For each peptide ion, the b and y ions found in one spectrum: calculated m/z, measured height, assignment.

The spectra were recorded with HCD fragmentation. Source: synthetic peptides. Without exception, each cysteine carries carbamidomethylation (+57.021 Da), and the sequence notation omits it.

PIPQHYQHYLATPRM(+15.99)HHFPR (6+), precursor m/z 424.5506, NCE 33
mz 175.1190 relInt 414 annotation y_1+, mz 210.1237 relInt 58 annotation y_3++, mz 211.1441 relInt 318 annotation b_2+
mz 272.1717 relInt 1000 annotation y_2+, mz 278.6532 relInt 756 annotation y_4++, mz 287.1608 relInt 29 annotation b_5++
mz 334.5032 relInt 19 annotation b_8+++, mz 347.1826 relInt 45 annotation y_5++, mz 398.8698 relInt 32 annotation y_9+++
mz 419.2401 relInt 781 annotation y_3+, mz 422.5489 relInt 71 annotation y_10+++, mz 460.2436 relInt 74 annotation y_11+++
mz 501.2512 relInt 83 annotation b_8++, mz 547.2773 relInt 142 annotation y_8++, mz 556.2991 relInt 155 annotation y_4+
mz 560.2843 relInt 126 annotation y_13+++, mz 568.2986 relInt 74 annotation b_14+++, mz 573.3143 relInt 38 annotation b_5+
mz 597.8011 relInt 96 annotation y_9++, mz 633.3196 relInt 317 annotation y_10++, mz 689.8617 relInt 229 annotation y_11++
mz 693.3580 relInt 61 annotation y_5+, mz 736.3777 relInt 40 annotation b_6+, mz 771.3934 relInt 101 annotation y_12++
mz 839.9228 relInt 50 annotation y_13++, mz 864.4363 relInt 28 annotation b_7+

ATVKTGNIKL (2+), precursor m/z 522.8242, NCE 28
mz 132.1019 relInt 166 annotation y_1+, mz 173.0921 relInt 216 annotation b_2+, mz 260.1969 relInt 434 annotation y_2+
mz 387.2476 relInt 74 annotation y_7++, mz 436.7818 relInt 262 annotation y_8++, mz 457.2769 relInt 153 annotation b_9++
mz 487.3057 relInt 221 annotation y_9++, mz 501.3031 relInt 61 annotation b_5+, mz 544.3453 relInt 131 annotation y_5+
mz 645.3930 relInt 334 annotation y_6+, mz 672.3675 relInt 285 annotation b_7+, mz 773.4880 relInt 336 annotation y_7+
mz 785.4516 relInt 1000 annotation b_8+, mz 872.5564 relInt 223 annotation y_8+

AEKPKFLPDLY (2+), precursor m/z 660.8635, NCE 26
mz 182.0812 relInt 251 annotation y_1+, mz 201.0870 relInt 181 annotation b_2+, mz 295.1652 relInt 232 annotation y_2+
mz 329.1819 relInt 60 annotation b_3+, mz 407.7447 relInt 15 annotation b_7++, mz 410.1922 relInt 12 annotation y_3+
mz 426.2347 relInt 18 annotation b_4+, mz 456.2711 relInt 55 annotation b_8++, mz 507.2449 relInt 479 annotation y_4+
mz 513.7845 relInt 451 annotation b_9++, mz 554.3297 relInt 36 annotation b_5+, mz 560.8237 relInt 274 annotation y_9++
mz 570.3266 relInt 1000 annotation b_10++, mz 620.3290 relInt 91 annotation y_5+, mz 625.3450 relInt 42 annotation y_10++
mz 701.3981 relInt 68 annotation b_6+, mz 767.3974 relInt 17 annotation y_6+, mz 814.4822 relInt 538 annotation b_7+
mz 895.4924 relInt 29 annotation y_7+, mz 911.5349 relInt 39 annotation b_8+, mz 992.5452 relInt 696 annotation y_8+
mz 1026.5619 relInt 326 annotation b_9+, mz 1120.6401 relInt 79 annotation y_9+, mz 1139.6459 relInt 253 annotation b_10+

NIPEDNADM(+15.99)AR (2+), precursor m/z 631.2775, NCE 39
mz 175.1190 relInt 574 annotation y_1+, mz 228.1343 relInt 308 annotation b_2+, mz 246.1561 relInt 307 annotation y_2+
mz 393.1915 relInt 592 annotation y_3+, mz 508.2184 relInt 281 annotation y_4+, mz 517.7140 relInt 492 annotation y_9++
mz 579.2555 relInt 330 annotation y_5+, mz 693.2985 relInt 658 annotation y_6+, mz 808.3254 relInt 1000 annotation y_7+
mz 937.3680 relInt 837 annotation y_8+, mz 1016.3989 relInt 53 annotation b_9+, mz 1034.4208 relInt 962 annotation y_9+

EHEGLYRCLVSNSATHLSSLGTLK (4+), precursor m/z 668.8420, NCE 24
mz 147.1128 relInt 128 annotation y_1+, mz 260.1969 relInt 32 annotation y_2+, mz 267.1088 relInt 399 annotation b_2+
mz 396.1514 relInt 125 annotation b_3+, mz 478.2822 relInt 131 annotation y_9++, mz 528.8060 relInt 79 annotation y_10++
mz 566.2569 relInt 43 annotation b_5+, mz 573.2703 relInt 49 annotation b_15+++, mz 579.7717 relInt 45 annotation b_9++
mz 618.9565 relInt 169 annotation b_16+++, mz 629.3058 relInt 94 annotation b_10++, mz 648.6826 relInt 84 annotation y_18+++
mz 656.6512 relInt 179 annotation b_17+++, mz 685.6619 relInt 59 annotation b_18+++, mz 703.0370 relInt 207 annotation y_19+++
mz 705.4141 relInt 294 annotation y_7+, mz 708.3781 relInt 258 annotation y_14++, mz 740.7317 relInt 43 annotation y_20+++
mz 757.9123 relInt 189 annotation y_15++, mz 759.7388 relInt 467 annotation y_21+++, mz 773.3594 relInt 48 annotation b_13++
mz 802.7531 relInt 1000 annotation y_22+++, mz 805.0570 relInt 57 annotation b_22+++, mz 814.4543 relInt 78 annotation y_16++
mz 818.4982 relInt 169 annotation y_8+, mz 848.4393 relInt 71 annotation y_23+++, mz 859.4017 relInt 92 annotation b_15++
mz 885.4213 relInt 63 annotation b_7+, mz 894.4697 relInt 53 annotation y_17++, mz 955.5571 relInt 49 annotation y_9+